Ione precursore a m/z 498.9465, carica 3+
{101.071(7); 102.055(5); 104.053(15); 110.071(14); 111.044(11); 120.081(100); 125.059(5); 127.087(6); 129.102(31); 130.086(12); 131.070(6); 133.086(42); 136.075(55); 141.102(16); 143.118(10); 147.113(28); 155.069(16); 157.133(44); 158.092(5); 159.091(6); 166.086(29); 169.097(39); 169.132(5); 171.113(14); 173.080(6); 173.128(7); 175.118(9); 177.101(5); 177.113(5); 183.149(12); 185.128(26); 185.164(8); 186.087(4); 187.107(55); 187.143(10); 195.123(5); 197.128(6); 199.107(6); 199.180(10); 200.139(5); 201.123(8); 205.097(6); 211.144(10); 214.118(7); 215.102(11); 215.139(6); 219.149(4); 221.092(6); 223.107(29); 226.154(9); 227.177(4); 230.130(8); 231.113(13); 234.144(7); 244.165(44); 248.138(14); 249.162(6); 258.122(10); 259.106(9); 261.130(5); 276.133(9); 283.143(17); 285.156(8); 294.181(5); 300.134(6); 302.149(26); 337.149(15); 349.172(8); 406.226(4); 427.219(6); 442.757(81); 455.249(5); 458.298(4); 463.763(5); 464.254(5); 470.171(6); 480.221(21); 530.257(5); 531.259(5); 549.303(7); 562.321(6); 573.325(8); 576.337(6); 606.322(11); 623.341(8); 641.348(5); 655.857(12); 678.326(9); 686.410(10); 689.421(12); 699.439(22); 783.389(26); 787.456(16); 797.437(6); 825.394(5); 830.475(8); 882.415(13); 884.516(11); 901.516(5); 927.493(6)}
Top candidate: ALVNAVDHLGTVASK - 90%
Monoisotopic mass: 1493.8202 Da
Matched intensity: 16%
Bond coverage: 7 of 14
From protein: Protein ABIL1 (ABIL1, Q8S8M5)
Position in protein: 71-85
Species: Arabidopsis thaliana
Precursor neutral mass: 1493.818 Da
Residues whose order the peaks leave open: A1-L2, A5-V6, D7-L9, G10-A13
Explained peaks: a2 (157.133); y1-H2O (129.102); y1 (147.113); b2 (185.128); imm(H) (110.071); y1-NH3 (130.086); y13^2 (655.857); y12^2 (606.322); y2 (234.144); y11^2 (549.303); y9 (927.493); y6 (562.321); y9^2 (464.254); y9-H2O^2 (455.249)

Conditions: Organism: Arabidopsis thaliana. Sample conditions: material: anthers; time: flower stage 12-15; genotype: wild type; extract: anti-FLAG immunoprecipitation. The protease used was trypsin. Data were collected with HCD fragmentation on LTQ.